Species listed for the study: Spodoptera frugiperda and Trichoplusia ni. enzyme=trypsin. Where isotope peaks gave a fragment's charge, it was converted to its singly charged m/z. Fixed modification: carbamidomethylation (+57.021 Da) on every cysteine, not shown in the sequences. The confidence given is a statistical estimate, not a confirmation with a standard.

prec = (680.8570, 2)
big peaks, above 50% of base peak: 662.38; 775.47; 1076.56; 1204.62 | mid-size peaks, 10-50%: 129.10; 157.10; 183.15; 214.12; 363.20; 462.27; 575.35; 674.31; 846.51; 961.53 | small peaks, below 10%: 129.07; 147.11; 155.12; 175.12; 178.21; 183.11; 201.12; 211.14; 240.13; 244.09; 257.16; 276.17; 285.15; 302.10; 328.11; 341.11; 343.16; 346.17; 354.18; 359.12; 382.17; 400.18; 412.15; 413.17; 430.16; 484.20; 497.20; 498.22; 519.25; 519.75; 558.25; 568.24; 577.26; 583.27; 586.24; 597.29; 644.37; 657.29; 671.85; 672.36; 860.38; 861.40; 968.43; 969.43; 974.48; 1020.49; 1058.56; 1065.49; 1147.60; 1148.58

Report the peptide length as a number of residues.
14 residues long.

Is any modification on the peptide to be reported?
Modifications to report: none.

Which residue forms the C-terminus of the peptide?
Arginine, symbol R.

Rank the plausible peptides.
GVGADDAISLVSTR
Certainty: 99%
Could also be: none

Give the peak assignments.
  175.12 y1
  276.17 y2
  363.20 y3
  462.27 y4
  575.35 y5
  662.38 y6
  775.47 y7
  846.51 y8
  961.53 y9
  1076.56 y10
  1147.60 y11
  1204.62 y12
  157.10 b2
  214.12 b3
  285.15 b4
  400.18 b5
  586.24 b7
  346.17 y3-NH3
  644.37 y6-H2O
  1058.56 y10-H2O
  382.17 b5-H2O
  497.20 b6-H2O
  568.24 b7-H2O
  129.10 a2
  257.16 a4
  558.25 a7
  671.85 prec-H2O²⁺
  129.07 int. GA
  183.11 int. IS-H2O
  201.12 int. IS
  244.09 int. GAD
  302.10 int. ADD
  343.16 int. VGAD
  359.12 int. GADD

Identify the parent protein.
Delta-1-pyrroline-5-carboxylate synthase (LOC118276214, A0A9R0EQ60, Spodoptera frugiperda), residues 522 to 535 (shared; other genes: 2).

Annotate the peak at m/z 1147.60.
The signal at m/z 1147.60 is annotated y11: the last 11 residues (ADDAISLVSTR), charge 1+.